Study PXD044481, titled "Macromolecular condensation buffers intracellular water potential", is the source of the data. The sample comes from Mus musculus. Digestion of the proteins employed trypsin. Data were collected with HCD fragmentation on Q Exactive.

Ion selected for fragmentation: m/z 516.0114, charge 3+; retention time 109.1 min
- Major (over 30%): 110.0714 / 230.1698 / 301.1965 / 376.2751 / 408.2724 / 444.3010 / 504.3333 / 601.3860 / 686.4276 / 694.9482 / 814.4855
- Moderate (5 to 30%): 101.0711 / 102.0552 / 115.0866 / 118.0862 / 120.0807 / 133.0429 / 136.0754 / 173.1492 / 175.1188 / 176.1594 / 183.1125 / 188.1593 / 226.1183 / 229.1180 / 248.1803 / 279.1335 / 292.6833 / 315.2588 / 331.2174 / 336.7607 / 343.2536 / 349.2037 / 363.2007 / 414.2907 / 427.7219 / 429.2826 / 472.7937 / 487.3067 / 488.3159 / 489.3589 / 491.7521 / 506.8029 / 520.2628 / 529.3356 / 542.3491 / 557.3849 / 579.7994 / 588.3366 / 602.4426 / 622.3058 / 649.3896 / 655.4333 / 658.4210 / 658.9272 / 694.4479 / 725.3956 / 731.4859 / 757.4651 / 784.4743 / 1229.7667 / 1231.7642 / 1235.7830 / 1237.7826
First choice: [+229.1629]-LK[+229.1629]DELLK[+229.1629] - about even, 50% / [+229.1629]-IK[+229.1629]DELLK[+229.1629] - about even, 50%
Leucine and isoleucine cannot be told apart here.
Measured neutral mass: 1545.012 Da
Annotation for the first candidate: 102.06 -> immonium E | 230.17 -> tag ion | 315.26 -> a1 | 343.25 -> b1 | 376.28 -> y1 | 408.27 -> b3 2+ | 472.79 -> b4 2+ | 489.36 -> y2 | 529.34 -> b5 2+ | 602.44 -> y3 | 731.49 -> y4